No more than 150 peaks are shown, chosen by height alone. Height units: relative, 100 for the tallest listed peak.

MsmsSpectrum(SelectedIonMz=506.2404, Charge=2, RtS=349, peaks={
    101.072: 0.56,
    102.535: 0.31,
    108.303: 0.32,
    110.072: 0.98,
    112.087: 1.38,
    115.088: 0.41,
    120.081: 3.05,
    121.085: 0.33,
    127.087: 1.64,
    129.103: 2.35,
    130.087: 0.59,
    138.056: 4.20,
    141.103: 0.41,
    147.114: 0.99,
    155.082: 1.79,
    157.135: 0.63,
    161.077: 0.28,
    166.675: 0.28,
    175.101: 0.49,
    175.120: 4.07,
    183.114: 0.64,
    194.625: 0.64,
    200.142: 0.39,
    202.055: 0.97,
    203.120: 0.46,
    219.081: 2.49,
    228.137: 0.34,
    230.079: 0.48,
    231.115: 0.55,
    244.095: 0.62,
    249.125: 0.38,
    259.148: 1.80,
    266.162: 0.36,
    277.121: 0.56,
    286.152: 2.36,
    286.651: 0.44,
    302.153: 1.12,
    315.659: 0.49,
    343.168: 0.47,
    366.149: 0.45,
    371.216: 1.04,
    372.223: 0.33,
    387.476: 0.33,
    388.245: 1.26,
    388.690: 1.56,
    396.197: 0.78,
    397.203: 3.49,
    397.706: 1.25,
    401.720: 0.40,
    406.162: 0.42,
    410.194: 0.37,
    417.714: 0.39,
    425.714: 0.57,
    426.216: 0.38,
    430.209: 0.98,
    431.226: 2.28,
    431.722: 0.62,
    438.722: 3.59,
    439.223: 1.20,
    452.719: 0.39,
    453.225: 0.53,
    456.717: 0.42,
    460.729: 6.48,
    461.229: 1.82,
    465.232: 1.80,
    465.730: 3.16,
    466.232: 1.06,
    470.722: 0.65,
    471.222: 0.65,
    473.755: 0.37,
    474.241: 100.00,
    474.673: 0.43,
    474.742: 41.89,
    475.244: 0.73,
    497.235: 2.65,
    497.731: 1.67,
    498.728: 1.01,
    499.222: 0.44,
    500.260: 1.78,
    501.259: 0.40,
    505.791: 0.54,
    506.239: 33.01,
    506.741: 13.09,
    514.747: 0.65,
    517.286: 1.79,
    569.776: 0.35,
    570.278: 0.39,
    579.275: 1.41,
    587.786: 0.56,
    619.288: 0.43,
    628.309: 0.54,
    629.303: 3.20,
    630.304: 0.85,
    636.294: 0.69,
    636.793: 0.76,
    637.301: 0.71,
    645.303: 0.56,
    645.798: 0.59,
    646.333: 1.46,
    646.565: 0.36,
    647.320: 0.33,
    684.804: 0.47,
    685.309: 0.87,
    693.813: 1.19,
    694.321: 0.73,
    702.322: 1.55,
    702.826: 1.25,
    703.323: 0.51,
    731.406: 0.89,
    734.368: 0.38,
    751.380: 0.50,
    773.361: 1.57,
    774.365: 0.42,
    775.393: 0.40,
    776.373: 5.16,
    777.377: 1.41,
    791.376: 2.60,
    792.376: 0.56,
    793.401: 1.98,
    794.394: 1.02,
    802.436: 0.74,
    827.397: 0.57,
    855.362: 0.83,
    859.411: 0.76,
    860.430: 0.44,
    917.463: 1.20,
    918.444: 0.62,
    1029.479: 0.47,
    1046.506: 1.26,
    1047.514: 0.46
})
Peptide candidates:
  AM[Oxidation]FEEGRR (confidence 99%)
Modifications: oxidation on M2
Calculated mass: 1010.4604 Da
Matched intensity: 75%
Bonds covered: 6 of 7
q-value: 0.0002
Taxon: Acididesulfobacillus acetoxydans
Precursor neutral mass: 1010.466 Da
Assigned peaks:
y1 175.120
y3 388.245
y4 517.286
y4(2+) 259.148
y5 646.333
y6 793.401
y6(2+) 397.203
y7(2+) 470.722
b2 219.081
b3 366.149
y3-NH3 371.216
y4-NH3 500.260
y5-NH3 629.303
y6-H2O 775.393
y6-NH3 776.373
y6-NH3(2+) 388.690
y7-CH4SO(2+) 438.722
b2-CH4SO 155.082
b3-CH4SO 302.153
b7-CH4SO 773.361
p-CH4SO(2+) 474.241
p-H2O(2+) 497.235
p(2+) 506.239
internal FEE 406.162
immonium R-NH3 112.087
immonium F 120.081
immonium F iso1 121.085
y3-NH3 iso1 372.223
y6(2+) iso1 397.706
y7-CH4SO(2+) iso1 439.223
y7(2+) iso1 471.222
p-CH4SO(2+) iso1 474.742
p-CH4SO(2+) iso2 475.244
y4-NH3 iso1 501.259
p(2+) iso1 506.741
y5-NH3 iso1 630.304
b7-CH4SO iso1 774.365
y6-NH3 iso1 777.377

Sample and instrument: Sample from Acididesulfobacillus acetoxydans. Enzymatic digestion was performed using trypsin. MS2 spectra: HCD, acquired on Orbitrap Exploris 480.